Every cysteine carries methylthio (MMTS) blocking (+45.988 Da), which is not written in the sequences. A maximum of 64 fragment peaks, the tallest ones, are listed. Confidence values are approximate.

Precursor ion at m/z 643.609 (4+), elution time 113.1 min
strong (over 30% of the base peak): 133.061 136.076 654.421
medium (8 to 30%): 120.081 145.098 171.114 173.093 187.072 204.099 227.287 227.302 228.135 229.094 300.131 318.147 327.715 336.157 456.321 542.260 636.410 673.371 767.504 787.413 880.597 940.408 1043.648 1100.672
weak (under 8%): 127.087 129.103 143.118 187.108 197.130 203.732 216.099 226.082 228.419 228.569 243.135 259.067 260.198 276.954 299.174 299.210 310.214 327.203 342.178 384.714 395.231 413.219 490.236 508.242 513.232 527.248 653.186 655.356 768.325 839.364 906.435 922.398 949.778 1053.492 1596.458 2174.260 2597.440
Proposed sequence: VAGVAFQNLSGAENIGYIIPTPVIK
How sure: 99%
Elemental formula: C119H191N29O34; Calculated monoisotopic mass: 2570.4108 Da; Bond coverage: 12 of 24; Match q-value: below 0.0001; Measured neutral mass: 2570.407 Da
Fragment annotation: 120.081 (F immonium), 129.103 (y1-H2O), 136.076 (Y immonium), 143.118 (a2), 171.114 (b2), 197.130 (internal PV), 216.099 (internal SGA), 228.135 (b3), 260.198 (y2), 299.174 (internal AGVA), 299.210 (a4), 310.214 (internal PVI), 327.203 (b4), 327.715 (y6++), 395.231 (internal PTPV), 456.321 (y4), 636.410 (y6-H2O), 654.421 (y6), 655.356 (b7-H2O), 673.371 (b7), 767.504 (y7), 787.413 (b8), 880.597 (y8), 1043.648 (y9), 1100.672 (y10)

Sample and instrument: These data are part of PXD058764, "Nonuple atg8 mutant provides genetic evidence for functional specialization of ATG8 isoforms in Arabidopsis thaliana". Taxon: Arabidopsis thaliana. The study tests whether the nine ATG8 isoforms of Arabidopsis thaliana have specialised functions, using a nonuple atg8 mutant complemented with single isoforms. Proximity labelling proteomics (TurboID fused to ATG8A or ATG8H, with TurboID alone as control) in seedlings under nitrogen starvation or control medium identifies isoform-specific interactors. The sample: strain: Col-0; material: seedlings, 7-day-old; extract: streptavidin pull-down of biotinylated proteins, on-bead trypsin digest. Protein cleavage by trypsin. Instrument used: Orbitrap Exploris 480. Fragmentation used: HCD.